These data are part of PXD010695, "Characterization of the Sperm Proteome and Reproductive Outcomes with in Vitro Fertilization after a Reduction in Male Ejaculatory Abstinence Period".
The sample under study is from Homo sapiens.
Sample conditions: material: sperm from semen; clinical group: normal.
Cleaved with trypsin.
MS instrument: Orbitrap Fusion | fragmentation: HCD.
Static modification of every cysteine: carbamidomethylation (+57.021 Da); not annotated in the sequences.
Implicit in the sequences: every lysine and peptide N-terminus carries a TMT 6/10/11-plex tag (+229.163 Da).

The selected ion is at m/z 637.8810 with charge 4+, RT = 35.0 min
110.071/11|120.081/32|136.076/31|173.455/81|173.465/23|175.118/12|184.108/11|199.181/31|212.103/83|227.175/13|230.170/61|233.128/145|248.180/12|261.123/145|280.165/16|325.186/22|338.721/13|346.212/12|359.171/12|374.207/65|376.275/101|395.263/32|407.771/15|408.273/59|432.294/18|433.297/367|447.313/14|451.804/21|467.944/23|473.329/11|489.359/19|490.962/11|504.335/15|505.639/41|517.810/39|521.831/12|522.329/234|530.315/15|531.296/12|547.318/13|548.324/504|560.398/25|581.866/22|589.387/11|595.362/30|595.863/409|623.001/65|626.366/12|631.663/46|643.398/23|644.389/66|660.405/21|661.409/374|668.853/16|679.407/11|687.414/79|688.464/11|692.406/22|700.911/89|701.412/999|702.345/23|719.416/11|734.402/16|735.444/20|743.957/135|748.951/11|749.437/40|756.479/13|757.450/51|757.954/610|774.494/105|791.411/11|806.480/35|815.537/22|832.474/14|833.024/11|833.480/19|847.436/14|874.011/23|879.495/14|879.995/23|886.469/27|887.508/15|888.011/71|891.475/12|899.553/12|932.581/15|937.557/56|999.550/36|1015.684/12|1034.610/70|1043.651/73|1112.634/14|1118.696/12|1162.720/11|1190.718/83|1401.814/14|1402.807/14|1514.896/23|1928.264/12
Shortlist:
- KLDLDFPNLPYLLDGK - almost certain, 99%
Chemical formula: C112[13C]12H197N22[15N]3O31; Monoisotopic mass: 2547.4921 Da; Matched intensity: 79%; Backbone bonds with an ion: 12 of 15; Protein match: Glutathione S-transferase Mu 3 (GSTM3, P21266); Protein positions: 56-71; Taxon: Homo sapiens; Measured neutral mass: 2547.495 Da; Order not fixed by the main ion series: K1-D3, L4-D5
Fragment annotation: 120.081 = immonium F, 136.076 = immonium Y, 184.108 = internal PN-CO, 199.181 = internal LL-CO, 212.103 = internal PN, 227.175 = internal LL, 230.170 = cleaved tag, 233.128 = internal PY-CO, 261.123 = internal PY, 325.186 = internal PNL, 359.171 = internal FPN, 374.207 = internal LPY, 376.275 = y(1), 408.273 = b(3)(2+), 433.297 = y(2), 517.810 = y(7)(2+), 522.329 = b(5)(2+), 530.315 = y(3)-H2O, 531.296 = y(3)-NH3, 548.324 = y(3), 595.863 = b(6)(2+), 643.398 = y(4)-H2O, 644.389 = b(7)(2+), 661.409 = y(4), 692.406 = b(8)-H2O(2+), 701.412 = b(8)(2+), 748.951 = b(9)-H2O(2+), 749.437 = b(9)-NH3(2+), 756.479 = y(5)-H2O, 757.954 = b(9)(2+), 774.494 = y(5), 806.480 = b(10)(2+), 815.537 = b(3), 879.495 = b(11)-NH3(2+), 879.995 = b(11)-NH3(2+)+i, 888.011 = b(11)(2+), 937.557 = y(6), 1034.610 = y(7), 1043.651 = b(5), 1162.720 = a(6), 1190.718 = b(6), 1401.814 = b(8), 1402.807 = b(8)+i, 1514.896 = b(9)